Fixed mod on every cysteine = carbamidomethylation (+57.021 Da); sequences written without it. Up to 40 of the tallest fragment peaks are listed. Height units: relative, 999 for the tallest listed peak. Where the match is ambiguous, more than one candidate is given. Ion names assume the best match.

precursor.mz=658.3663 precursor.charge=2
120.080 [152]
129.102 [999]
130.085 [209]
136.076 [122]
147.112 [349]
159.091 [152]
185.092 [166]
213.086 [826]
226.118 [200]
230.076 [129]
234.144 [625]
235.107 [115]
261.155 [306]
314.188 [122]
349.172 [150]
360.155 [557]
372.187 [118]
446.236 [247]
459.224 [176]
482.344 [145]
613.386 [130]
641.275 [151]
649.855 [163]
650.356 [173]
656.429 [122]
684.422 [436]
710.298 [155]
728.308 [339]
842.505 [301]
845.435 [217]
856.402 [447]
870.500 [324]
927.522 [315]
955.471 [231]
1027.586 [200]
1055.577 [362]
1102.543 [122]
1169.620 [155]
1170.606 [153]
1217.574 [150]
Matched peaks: 129.102 = y1-H2O; 130.085 = y1-NH3; 147.112 = y1; 159.091 = immonium W; 261.155 = y2; 372.187 = y3-NH3; 446.236 = y4; 482.344 = b4; 613.386 = b5; 649.855 = precursor-NH3++; 650.356 = precursor-NH3++ 13C; 656.429 = a6; 684.422 = b6; 842.505 = a7; 870.500 = b7; 927.522 = b8; 1027.586 = a9; 1055.577 = b9; 1169.620 = b10
Top hit: RIVLMAWGQNK 99%
Formula: C59H98N18O14S | Calculated monoisotopic mass: 1314.7231 Da | Matched intensity: 50% | Backbone bonds with an ion: 7 of 10 | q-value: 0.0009 | Protein match: Glucosamine-6-phosphate deaminase (nagB, A5FB65) | Order not fixed by the main ion series: R1-L4

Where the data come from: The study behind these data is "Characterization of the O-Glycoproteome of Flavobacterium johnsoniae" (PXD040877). Species sampled: Flavobacterium johnsoniae UW101. Experimental condition: strain: UW101; extract: SDS-PAGE gel bands, trypsin digest. The proteins underwent trypsin digestion. The experiment used Orbitrap Fusion Lumos as its mass spectrometer.